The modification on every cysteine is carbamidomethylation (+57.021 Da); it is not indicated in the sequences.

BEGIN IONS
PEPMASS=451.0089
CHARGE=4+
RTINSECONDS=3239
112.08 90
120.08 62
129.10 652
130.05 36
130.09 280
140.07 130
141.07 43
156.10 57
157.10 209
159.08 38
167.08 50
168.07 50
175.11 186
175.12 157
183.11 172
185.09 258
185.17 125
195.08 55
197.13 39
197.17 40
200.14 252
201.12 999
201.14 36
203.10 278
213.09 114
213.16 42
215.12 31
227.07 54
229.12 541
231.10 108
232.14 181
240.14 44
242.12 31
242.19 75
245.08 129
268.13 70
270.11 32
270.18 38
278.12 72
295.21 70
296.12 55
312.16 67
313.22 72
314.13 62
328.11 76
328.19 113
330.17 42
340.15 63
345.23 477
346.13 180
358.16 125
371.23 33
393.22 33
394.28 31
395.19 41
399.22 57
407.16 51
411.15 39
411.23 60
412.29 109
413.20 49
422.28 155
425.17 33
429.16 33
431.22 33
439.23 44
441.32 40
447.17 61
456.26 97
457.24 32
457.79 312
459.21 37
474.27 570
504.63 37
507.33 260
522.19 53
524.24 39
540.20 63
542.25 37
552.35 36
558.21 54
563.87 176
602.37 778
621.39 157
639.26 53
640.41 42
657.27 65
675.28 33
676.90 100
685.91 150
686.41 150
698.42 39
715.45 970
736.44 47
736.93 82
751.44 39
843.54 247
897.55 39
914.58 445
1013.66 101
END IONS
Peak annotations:
TT-CO internal	175.11
y1	175.12
TT-H2O internal	185.09
LV-CO internal	185.17
AK internal	200.14
a2	201.12
TT internal	203.10
ET-H2O internal	213.09
LV internal	213.16
y2-NH3	215.12
ED-H2O internal	227.07
b2	229.12
ET internal	231.10
y2	232.14
KL internal	242.19
ED internal	245.08
b3-H2O	312.16
AKL internal	313.22
TED-H2O internal	328.11
DLV internal	328.19
b3	330.17
EDL-H2O internal	340.15
y3	345.23
TED internal	346.13
EDL internal	358.16
LKE internal	371.23
DLVA internal	399.22
LVAK internal	412.29
b4-H2O	413.20
y7++	422.28
b4	431.22
AKLK internal	441.32
TTED internal	447.17
y4-H2O	456.26
y4-NH3	457.24
y8++	457.79
TEDL internal	459.21
y4	474.27
y9++	507.33
b5-H2O	542.25
y10++	563.87
y5	602.37
y11++	621.39
b6-H2O	657.27
b6	675.28
y12-H2O++	676.90
y12++	685.91
y12++ iso1	686.41
y6-NH3	698.42
y6	715.45
y13++	736.44
y13++ iso1	736.93
y7	843.54
y8-NH3	897.55
y8	914.58
y9	1013.66
Proposed sequence: VETTEDLVAKLKEIGR (firm)
Molecular formula: C78H137N21O27; Calculated monoisotopic mass: 1799.9993 Da; Error: +4.0 ppm; Matched intensity: 76%; Cleavages seen: 14 of 15; Source protein: Electron transfer flavoprotein subunit beta (ETFB, P38117); Location: 239-254; Protein's organism: Homo sapiens; Precursor neutral mass: 1800.006 Da; Order taken from the database: V1-E2

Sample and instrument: Material from Homo sapiens was analysed. enzyme=trypsin. Fragmentation was done with HCD.